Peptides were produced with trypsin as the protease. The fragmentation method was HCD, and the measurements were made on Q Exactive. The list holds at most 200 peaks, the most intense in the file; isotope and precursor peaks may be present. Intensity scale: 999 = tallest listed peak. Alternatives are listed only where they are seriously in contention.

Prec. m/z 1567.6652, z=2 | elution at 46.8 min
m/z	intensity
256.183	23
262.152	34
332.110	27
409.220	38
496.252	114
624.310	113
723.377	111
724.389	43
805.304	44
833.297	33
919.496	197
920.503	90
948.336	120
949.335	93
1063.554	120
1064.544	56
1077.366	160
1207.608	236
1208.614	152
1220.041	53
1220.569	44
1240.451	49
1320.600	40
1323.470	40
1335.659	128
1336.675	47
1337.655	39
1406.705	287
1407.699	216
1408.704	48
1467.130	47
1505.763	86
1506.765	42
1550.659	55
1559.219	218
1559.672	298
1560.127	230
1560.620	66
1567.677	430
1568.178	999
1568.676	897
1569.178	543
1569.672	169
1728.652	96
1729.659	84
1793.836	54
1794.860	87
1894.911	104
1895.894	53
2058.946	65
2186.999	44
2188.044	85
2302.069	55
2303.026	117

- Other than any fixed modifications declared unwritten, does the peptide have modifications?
  Yes, as follows: carbamidomethylation on C12.

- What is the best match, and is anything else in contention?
  SDEYNSHDEYTC[Carbamidomethyl]QVAQGSGSPVVQSFSR [99%]

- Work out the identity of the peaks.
  1568.178 (p^2+ M+1), 1568.676 (p^2+ M+2), 1569.178 (p^2+ M+3), 1567.677 (p^2+), 1406.705 (y14), 1207.608 (y12), 1407.699 (y14 M+1), 919.496 (y8), 1077.366 (b9), 1208.614 (y12 M+1), 1335.659 (y13), 948.336 (b8), 1063.554 (y10), 496.252 (y4), 624.310 (y5), 723.377 (y6), 1894.911 (y18), 1728.652 (b14), 949.335 (b8 M+1), 920.503 (y8 M+1), 1505.763 (y15), 1729.659 (b14 M+1), 2302.069 (y21), 1793.836 (y17), 1220.041 (y22^2+), 1240.451 (b10), 1408.704 (y14 M+2), 2186.999 (y20), 1506.765 (y15 M+1), 1323.470 (b11-H2O), 1320.600 (y24^2+), 409.220 (y3), 262.152 (y2), 833.297 (b7), 332.110 (b3)

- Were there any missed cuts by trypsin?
  Zero.